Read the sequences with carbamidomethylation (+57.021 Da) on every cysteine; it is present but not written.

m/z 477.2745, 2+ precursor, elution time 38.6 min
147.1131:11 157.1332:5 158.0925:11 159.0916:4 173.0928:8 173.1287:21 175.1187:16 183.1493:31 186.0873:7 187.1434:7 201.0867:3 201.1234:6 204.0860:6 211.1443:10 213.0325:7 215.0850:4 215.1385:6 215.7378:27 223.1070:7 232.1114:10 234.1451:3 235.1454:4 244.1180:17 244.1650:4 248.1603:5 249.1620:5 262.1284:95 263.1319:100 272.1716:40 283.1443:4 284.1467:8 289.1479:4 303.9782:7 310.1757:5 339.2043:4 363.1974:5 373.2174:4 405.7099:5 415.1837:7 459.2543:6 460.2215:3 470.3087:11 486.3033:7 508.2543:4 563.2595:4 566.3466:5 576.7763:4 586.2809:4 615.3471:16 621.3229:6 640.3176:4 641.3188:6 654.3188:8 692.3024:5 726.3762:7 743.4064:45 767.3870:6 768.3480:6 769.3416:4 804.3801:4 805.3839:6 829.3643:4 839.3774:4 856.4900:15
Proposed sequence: PLQELTPR [0.99]
PTMs: none
Elemental formula: C42H72N12O13
Theoretical neutral mass: 952.5342 Da
Precursor mass error: +0.3 ppm
Matched intensity: 30%
Backbone bonds with an ion: 7 of 7
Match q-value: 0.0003
Taxon: Bos taurus
Neutral mass: 952.534 Da
Residues whose order the peaks leave open: none
Annotated peaks: y1-NH3 = 158.09; y1 = 175.12; a2 = 183.15; b2 = 211.14; y4-NH3++ = 235.15; y2 = 272.17; b3 = 339.20; y6-H2O++ = 363.20; y3 = 373.22; y4 = 486.30; y5 = 615.35; y6-NH3 = 726.38; y6 = 743.41; y7 = 856.49

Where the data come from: The sample was taken from Bos taurus. Proteins were cut into peptides with trypsin. MS2 spectra: HCD, acquired on Q Exactive.